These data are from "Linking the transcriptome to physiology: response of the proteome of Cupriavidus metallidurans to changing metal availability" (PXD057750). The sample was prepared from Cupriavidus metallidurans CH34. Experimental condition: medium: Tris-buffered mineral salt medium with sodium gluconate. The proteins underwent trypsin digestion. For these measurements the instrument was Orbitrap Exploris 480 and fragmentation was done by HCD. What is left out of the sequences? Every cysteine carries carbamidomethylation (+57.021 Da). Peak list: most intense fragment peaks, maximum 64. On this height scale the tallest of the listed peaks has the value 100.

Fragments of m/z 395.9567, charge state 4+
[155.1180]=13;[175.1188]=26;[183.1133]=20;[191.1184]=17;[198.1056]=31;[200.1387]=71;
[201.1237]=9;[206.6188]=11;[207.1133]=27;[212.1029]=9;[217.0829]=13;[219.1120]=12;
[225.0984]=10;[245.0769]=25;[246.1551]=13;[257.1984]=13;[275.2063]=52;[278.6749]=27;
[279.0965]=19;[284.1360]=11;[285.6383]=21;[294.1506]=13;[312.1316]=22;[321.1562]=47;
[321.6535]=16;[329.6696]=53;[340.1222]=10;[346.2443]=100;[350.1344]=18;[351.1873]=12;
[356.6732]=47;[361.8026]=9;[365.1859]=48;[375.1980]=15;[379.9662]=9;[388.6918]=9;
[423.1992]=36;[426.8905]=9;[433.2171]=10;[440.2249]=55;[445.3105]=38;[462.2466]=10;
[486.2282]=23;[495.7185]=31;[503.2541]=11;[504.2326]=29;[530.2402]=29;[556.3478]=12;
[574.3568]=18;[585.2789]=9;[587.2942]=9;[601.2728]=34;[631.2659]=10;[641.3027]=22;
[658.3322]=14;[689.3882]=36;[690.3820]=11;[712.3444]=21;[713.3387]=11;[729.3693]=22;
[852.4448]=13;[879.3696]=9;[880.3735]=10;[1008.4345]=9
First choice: KSSHFAAYDEVAKK [0.99]
Explained intensity: 71%
Backbone bonds with an ion: 10 of 13
Taxon: Cupriavidus metallidurans
Neutral mass: 1579.798 Da
Order taken from the database: K1-S3
Peak identities:
275.2063 → y2
346.2443 → y3
445.3105 → y4
574.3568 → y5
689.3882 → y6
852.4448 → y7
462.2466 → y8²⁺
426.8905 → y11³⁺
440.2249 → b4
587.2942 → b5
294.1506 → b5²⁺
658.3322 → b6
329.6696 → b6²⁺
729.3693 → b7
365.1859 → b7²⁺
504.2326 → b9²⁺
257.1984 → y2-H2O
556.3478 → y5-H2O
278.6749 → y5-H2O²⁺
423.1992 → b4-NH3
212.1029 → b4-NH3²⁺
285.6383 → b5-NH3²⁺
641.3027 → b6-NH3
321.1562 → b6-NH3²⁺
712.3444 → b7-NH3
356.6732 → b7-NH3²⁺
495.7185 → b9-NH3²⁺
191.1184 → internal-FA-CO
200.1387 → internal-AK
217.0829 → internal-DE-CO
219.1120 → internal-FA
225.0984 → internal-SH
245.0769 → internal-DE
279.0965 → internal-YD
312.1316 → internal-SSH
350.1344 → internal-AYD